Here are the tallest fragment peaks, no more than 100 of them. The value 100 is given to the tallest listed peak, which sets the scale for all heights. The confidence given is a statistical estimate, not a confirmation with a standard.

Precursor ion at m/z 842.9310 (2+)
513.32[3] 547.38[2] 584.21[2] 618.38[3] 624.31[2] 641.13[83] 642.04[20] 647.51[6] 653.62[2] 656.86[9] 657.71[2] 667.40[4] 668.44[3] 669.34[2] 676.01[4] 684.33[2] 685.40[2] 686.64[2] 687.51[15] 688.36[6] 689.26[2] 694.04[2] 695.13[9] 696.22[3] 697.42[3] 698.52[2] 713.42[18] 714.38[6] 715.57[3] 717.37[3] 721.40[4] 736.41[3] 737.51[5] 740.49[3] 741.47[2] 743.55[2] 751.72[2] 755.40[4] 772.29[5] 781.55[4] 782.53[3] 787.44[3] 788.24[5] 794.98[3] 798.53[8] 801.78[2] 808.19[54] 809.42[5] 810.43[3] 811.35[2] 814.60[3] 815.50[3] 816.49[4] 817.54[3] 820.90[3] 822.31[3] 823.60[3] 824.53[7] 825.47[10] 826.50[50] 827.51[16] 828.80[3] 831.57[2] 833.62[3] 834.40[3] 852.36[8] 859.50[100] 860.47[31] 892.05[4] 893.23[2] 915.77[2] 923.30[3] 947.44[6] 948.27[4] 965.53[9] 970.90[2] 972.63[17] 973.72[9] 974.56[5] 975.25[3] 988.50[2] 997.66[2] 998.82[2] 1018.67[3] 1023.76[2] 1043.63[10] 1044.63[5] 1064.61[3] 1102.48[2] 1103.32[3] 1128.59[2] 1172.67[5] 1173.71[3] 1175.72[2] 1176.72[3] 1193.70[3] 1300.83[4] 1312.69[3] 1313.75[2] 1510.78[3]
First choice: AALEGAEALPGSASEGVR (very high, 99%)
Modifications: none
Elemental formula: C70H117N21O27
Mass error: +2.8 ppm
Share of listed intensity explained: 41%
Bonds covered: 7 of 17
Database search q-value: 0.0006
Taxon: Chlamydomonas reinhardtii
Order taken from the database: A1-A6, P10-S12, S14-V17
Annotation: {"b6": 513.32, "y5": 547.38, "y6": 618.38, "b7-H2O": 624.31, "a8": 685.40, "y7-H2O": 687.51, "b8": 713.42, "b8 M+1": 714.38, "b9": 826.50, "b9 M+1": 827.51, "y9": 859.50, "y9 M+1": 860.47, "y10": 972.63, "y10 M+1": 973.72, "y11": 1043.63, "y11 M+1": 1044.63, "y12": 1172.67, "y12 M+1": 1173.71, "b17": 1510.78}

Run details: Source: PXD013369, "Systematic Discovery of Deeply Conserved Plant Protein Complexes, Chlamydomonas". Sample organism: Chlamydomonas reinhardtii. Recorded for this sample: run type: fraction series; strain: UTEX 2337 (cell wall-less); material: whole cells; extract: nuclear extract (CelLytic PN kit); method: size exclusion fractionation (BioSep-SEC-s4000), Orbitrap Fusion; fraction: 27. The digest was prepared with trypsin. Fragments were measured at unit resolution, so match them within 0.5 m/z.